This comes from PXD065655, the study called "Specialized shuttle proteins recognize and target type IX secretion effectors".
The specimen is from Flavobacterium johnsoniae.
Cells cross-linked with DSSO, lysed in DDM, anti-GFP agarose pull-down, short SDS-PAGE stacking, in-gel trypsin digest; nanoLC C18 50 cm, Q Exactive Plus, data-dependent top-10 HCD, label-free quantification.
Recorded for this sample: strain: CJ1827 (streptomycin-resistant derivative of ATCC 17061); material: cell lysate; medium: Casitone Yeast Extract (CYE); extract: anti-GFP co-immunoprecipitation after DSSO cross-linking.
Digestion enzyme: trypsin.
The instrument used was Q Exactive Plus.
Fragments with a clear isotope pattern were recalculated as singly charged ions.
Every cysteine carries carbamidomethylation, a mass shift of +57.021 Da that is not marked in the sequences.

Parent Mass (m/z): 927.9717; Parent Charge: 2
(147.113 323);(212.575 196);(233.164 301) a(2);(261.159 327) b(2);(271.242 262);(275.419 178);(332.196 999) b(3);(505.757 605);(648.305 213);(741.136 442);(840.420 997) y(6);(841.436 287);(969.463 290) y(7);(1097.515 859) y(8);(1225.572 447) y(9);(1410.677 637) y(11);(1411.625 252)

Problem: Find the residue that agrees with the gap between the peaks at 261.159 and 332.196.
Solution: The gap amounts to 71.037; the matching residue is alanine (A) at residue mass 71.037.

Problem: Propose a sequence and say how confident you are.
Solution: LFALNAQQEPEYLYR
Chance of being right: 99%